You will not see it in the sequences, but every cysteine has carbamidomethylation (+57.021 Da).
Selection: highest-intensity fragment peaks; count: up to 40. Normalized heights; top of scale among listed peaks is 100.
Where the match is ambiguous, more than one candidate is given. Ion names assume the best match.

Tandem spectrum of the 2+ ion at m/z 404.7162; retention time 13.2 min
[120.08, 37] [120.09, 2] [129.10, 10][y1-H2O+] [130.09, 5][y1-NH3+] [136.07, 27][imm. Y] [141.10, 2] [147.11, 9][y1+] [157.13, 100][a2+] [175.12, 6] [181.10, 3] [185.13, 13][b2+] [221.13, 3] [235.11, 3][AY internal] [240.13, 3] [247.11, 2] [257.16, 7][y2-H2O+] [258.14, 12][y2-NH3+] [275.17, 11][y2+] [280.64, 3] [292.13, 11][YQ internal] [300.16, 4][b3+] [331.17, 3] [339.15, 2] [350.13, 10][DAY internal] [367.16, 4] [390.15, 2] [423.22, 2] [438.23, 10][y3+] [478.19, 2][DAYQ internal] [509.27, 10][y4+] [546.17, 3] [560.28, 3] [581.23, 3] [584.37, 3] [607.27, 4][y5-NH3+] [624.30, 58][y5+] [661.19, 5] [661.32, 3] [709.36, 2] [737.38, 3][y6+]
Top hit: AIDAYQK (strong)
Mods: none | Elemental formula: C36H57N9O12 | Precursor mass error: +6.4 ppm | Backbone bonds with an ion: 6 of 6 | Precursor neutral mass: 807.418 Da | Order taken from the database: none

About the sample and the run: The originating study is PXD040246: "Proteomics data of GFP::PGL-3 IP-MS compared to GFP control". The sample derives from Caenorhabditis elegans. Conditions of this sample: material: embryos; treatment: heat stress (26 °C); extract: GFP-Trap immunoprecipitation. The digest was prepared with trypsin. The fragmentation method was HCD, and the measurements were made on Orbitrap Exploris 480.